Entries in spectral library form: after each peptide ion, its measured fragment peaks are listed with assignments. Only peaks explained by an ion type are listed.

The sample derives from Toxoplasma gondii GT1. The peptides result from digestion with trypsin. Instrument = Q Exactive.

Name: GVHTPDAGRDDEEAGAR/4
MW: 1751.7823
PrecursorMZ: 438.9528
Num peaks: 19
129.066 9 internal AG
129.103 33 a2+
158.093 15 y1-NH3+
175.119 35 y1+
239.114 26 internal HT
246.155 11 y2+
276.145 20 b3-H2O+
294.156 26 b3+
303.177 100 y3+
374.215 95 y4+
395.204 44 b4+
444.184 13 internal GRDD
485.243 10 y5-H2O+
503.257 20 y5+
529.236 11 y10-H2O++
538.242 20 y10++
552.247 10 b11-H2O++
573.761 20 y11++
625.776 26 b12++
Conf.: near certain, 99%

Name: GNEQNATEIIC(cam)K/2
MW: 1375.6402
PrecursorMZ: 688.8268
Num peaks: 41
101.071 7 immonium Q
102.055 17 immonium E
129.103 25 y1-H2O+
130.086 11 y1-NH3+
147.113 26 y1+
155.045 17 b2-NH3+
172.072 40 b2+
186.088 5 internal NA
216.098 15 internal NE-CO
226.083 9 internal NE-H2O
231.098 6 internal TE
240.098 18 internal EQ-H2O
244.093 9 internal NE
258.110 13 internal EQ
274.122 10 internal IC(cam)
283.104 10 b3-H2O+
284.089 30 b3-NH3+
289.133 12 y2-H2O+
290.117 6 y2-NH3+
301.114 35 b3+
307.144 100 y2+
344.180 8 internal TEI
354.141 11 internal NEQ-H2O
372.151 8 internal NEQ
412.146 8 b4-NH3+
415.219 6 internal ATEI
416.179 5 internal NATE
420.228 71 y3+
526.190 10 b5-NH3+
529.767 14 y9-H2O++
533.313 40 y4+
597.230 7 b6-NH3+
644.347 5 y5-H2O+
662.355 32 y5+
763.403 77 y6+
834.439 50 y7+
931.466 14 y8-NH3+
948.484 61 y8+
1059.520 20 y9-NH3+
1076.536 18 y9+
1205.575 6 y10+
Conf.: near certain, 99%

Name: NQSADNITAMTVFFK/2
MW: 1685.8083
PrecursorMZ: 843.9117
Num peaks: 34
120.081 32 immonium F
129.102 11 y1-H2O+
130.085 6 y1-NH3+
147.113 17 y1+
200.139 6 internal NI-CO
226.082 57 b2-NH3+
228.134 11 internal NI
243.109 89 b2+
294.181 25 y2+
312.130 20 b3-H2O+
313.111 5 b3-NH3+
330.140 16 b3+
383.166 11 b4-H2O+
388.145 6 internal SADN
441.249 50 y3+
499.178 8 b5-NH3+
516.207 8 b5+
540.316 17 y4+
613.225 6 b6-NH3+
630.250 7 b6+
641.366 43 y5+
715.342 5 a7+
726.303 8 b7-NH3+
743.337 6 b7+
772.401 29 y6+
777.886 5 y14-H2O++
944.488 100 y8+
1057.574 24 y9+
1171.613 22 y10+
1268.617 7 y11-H2O+
1286.647 36 y11+
1357.688 23 y12+
1427.686 8 y13-NH3+
1444.714 57 y13+
Conf.: near certain, 99%

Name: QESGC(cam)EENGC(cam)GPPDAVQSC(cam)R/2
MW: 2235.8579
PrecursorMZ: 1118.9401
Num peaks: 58
175.119 15 y1+
230.113 4 a2+
240.099 5 b2-H2O+
241.081 4 b2-NH3+
258.108 8 b2+
290.080 7 internal C(cam)E
305.090 4 internal SGC(cam)
328.114 4 b3-NH3+
335.149 19 y2+
345.140 6 b3+
347.101 4 internal GC(cam)E
381.175 5 internal PPDA
384.150 8 b4-H2O+
385.135 7 b4-NH3+
402.162 19 b4+
419.123 5 internal C(cam)EE
422.182 55 y3+
434.132 4 internal ESGC(cam)
480.247 5 internal PPDAV
532.230 8 y4-H2O+
533.216 7 y4-NH3+
545.169 17 b5-NH3+
550.240 76 y4+
562.194 3 b5+
649.309 30 y5+
673.220 5 b6-H2O+
674.207 10 b6-NH3+
691.230 6 b6+
720.344 66 y6+
802.267 6 b7-H2O+
803.254 7 b7-NH3+
820.275 4 b7+
835.372 11 y7+
932.428 29 y8+
973.339 4 b9-H2O+
974.310 17 b9-NH3+
991.334 5 b9+
1011.460 5 y9-H2O+
1029.480 94 y9+
1068.485 4 y10-H2O+
1069.480 5 y10-NH3+
1086.500 100 y10+
1109.937 40 p-H2O++
1133.374 4 b10-H2O+
1134.341 5 b10-NH3+
1190.385 4 b11-H2O+
1191.370 5 b11-NH3+
1229.512 4 y11-NH3+
1246.537 28 y11+
1303.548 55 y12+
1400.567 6 y13-NH3+
1417.591 36 y13+
1499.505 5 b14-H2O+
1529.609 7 y14-NH3+
1546.633 18 y14+
1658.666 4 y15-NH3+
1675.699 11 y15+
1835.703 4 y16+
Conf.: near certain, 99%